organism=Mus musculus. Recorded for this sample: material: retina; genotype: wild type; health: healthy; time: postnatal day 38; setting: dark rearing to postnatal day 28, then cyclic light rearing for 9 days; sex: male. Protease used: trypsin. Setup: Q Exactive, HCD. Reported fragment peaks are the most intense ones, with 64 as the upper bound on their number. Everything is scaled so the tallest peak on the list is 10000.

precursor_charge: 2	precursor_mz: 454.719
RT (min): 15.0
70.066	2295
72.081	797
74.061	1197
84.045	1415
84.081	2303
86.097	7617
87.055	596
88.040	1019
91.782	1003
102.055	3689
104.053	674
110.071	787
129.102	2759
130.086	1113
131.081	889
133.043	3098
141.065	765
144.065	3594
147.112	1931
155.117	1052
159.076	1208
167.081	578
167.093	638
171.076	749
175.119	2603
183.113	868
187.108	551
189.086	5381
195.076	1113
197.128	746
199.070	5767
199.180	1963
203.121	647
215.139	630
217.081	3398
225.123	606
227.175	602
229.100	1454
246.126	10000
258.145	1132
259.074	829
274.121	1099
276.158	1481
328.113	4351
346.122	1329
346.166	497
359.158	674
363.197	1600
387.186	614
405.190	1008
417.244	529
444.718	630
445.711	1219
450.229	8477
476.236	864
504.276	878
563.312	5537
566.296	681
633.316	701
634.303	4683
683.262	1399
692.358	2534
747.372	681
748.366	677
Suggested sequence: DTEISSTR (high, 99%)
Intensity explained: 47%; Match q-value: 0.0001; Observed mass: 907.423 Da; Residues whose order the peaks leave open: D1-T2, S6-T7
Matched peaks:
mz,ion
74.061,T immonium
84.045,E-H2O immonium
86.097,L/I immonium
88.040,a1
102.055,E immonium
175.119,y1
189.086,a2
199.070,b2-H2O
217.081,b2
328.113,b3-H2O
346.122,b3
346.166,y3-NH3
363.197,y3
445.711,parent-H2O++
450.229,y4
563.312,y5
692.358,y6